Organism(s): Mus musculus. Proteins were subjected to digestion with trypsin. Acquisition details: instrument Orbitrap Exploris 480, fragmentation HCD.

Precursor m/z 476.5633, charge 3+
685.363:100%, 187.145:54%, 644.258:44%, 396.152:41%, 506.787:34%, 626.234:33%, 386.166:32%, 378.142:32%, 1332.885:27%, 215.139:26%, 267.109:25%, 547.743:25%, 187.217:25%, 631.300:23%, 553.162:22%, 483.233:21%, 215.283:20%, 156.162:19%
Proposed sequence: TLREQGVEEHET - probable, 85%; or something else - unlikely, 15%
Theoretical neutral mass: 1426.6688 Da | Intensity explained: 64% | Cleavages seen: 4 of 11 | Protein's organism: Mus musculus | Specificity: one end was not made by the enzyme
Peak identities: a2 (187.145); b2 (215.139); int EH (267.109); int EEH-H2O (378.142); y3 (386.166); int EEH (396.152); y5-H2O (626.234); y5 (644.258); b6 (685.363)